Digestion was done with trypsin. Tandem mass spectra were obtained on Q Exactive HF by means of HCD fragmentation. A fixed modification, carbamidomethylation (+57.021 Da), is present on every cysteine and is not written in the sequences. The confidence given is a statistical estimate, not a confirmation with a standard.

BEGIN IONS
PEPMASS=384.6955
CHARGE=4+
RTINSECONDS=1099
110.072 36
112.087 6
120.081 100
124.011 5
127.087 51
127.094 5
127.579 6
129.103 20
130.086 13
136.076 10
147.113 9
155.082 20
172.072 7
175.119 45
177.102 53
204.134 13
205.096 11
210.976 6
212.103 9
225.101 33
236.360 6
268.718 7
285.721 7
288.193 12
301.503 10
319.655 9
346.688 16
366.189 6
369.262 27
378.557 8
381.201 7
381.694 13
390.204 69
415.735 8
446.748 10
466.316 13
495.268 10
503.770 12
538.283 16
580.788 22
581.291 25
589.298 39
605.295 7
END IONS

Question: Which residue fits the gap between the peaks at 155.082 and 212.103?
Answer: Peak-to-peak difference 57.021; matches glycine (G), residue mass 57.021.

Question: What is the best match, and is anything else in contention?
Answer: GPGFGNNISHSHRR (0.99)

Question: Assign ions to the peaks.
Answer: Imm-H 110.072; Imm-R-NH3 112.087; Imm-F 120.081; a2+ 127.087; b2+ 155.082; internal GN 172.072; y1+ 175.119; internal GF-CO 177.102; internal GF 205.096; b3+ 212.103; y5++ 346.688; y6-H2O++ 381.201; y6-NH3++ 381.694; y6++ 390.204; y7++ 446.748; y8++ 503.770; y4-NH3+ 538.283; y10-NH3++ 580.788; y10-NH3++ iso1 581.291; y10++ 589.298